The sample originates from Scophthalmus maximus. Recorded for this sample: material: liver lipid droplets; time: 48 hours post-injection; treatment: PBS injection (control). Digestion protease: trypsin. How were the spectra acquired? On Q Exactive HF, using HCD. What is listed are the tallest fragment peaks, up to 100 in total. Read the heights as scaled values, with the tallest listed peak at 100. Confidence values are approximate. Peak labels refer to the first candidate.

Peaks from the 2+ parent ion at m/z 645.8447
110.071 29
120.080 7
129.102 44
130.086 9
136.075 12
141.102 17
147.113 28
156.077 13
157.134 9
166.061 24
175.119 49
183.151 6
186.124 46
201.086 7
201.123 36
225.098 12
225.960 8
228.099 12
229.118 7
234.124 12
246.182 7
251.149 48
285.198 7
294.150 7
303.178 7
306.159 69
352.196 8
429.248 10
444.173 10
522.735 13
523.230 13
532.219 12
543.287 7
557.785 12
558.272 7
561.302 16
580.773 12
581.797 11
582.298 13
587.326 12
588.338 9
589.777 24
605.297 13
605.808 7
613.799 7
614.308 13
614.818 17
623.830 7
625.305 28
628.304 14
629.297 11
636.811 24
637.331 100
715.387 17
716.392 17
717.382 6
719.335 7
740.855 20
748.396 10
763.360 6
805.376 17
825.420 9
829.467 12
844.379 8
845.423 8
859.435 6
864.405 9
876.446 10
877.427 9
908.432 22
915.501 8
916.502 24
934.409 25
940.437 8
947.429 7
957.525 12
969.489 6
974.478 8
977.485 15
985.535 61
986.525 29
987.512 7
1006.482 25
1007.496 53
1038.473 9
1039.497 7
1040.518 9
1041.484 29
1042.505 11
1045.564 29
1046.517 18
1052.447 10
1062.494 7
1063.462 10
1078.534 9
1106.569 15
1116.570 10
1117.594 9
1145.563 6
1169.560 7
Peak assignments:
y1 +R	175.119
y2 +M	306.159
y6	748.396
y8 +EE	1006.482
y9 2+ +R	581.797
b2 +KR	285.198
b4 +EE	543.287
b8	985.535
b9 +M	1116.570
y7-H2O	859.435
y9-NH3	1145.563
parent-NH3 2+	637.331
y9 2+ M+1	582.298
First choice: KREEILSEMR (prob. 95%)
Modifications: none
Formula: C53H95N17O18S
Calculated monoisotopic mass: 1289.6762 Da
Backbone bonds with an ion: 5 of 9
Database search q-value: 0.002
Precursor neutral mass: 1289.675 Da
Stretches of unproven order: I5-E8
Likely also present: IHTDTVPAYM[Oxidation]K (2+), giving y1 147.113, b2 251.149, y2 294.150, b3 352.196, y5 625.305, y7 825.420, y8 940.437, y9 1041.484